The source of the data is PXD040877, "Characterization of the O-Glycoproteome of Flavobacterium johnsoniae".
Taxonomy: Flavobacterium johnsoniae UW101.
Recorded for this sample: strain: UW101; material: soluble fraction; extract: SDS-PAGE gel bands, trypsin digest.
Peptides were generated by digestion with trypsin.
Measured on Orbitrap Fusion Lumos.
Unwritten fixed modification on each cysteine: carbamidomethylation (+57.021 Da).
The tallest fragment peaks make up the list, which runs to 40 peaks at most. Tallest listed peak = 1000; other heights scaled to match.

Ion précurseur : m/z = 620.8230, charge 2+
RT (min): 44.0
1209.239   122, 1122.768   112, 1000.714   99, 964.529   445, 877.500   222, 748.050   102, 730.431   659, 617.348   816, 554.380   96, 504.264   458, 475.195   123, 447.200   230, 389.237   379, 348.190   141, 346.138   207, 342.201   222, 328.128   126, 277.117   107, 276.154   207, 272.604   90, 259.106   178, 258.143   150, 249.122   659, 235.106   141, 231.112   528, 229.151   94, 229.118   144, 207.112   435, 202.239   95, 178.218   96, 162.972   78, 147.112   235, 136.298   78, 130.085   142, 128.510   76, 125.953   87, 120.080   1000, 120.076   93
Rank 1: EFSFLLDLEK, secure
Modified residues: none; Bond coverage: 8 of 9; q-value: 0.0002; Observed mass: 1239.631 Da; Order not shown by the fragments: E1-F2
Peaks accounted for: 120.080 [F immonium], 617.348 [y5], 249.122 [a2], 730.431 [y6], 504.264 [y4], 964.529 [y8], 207.112 [internal FS-CO], 389.237 [y3], 147.112 [y1], 342.201 [internal LLD], 877.500 [y7], 346.138 [b3-H2O], 276.154 [y2], 259.106 [b2-H2O], 258.143 [y2-H2O], 229.118 [internal LD], 130.085 [y1-NH3], 348.190 [internal SFL], 235.106 [internal FS], 277.117 [b2]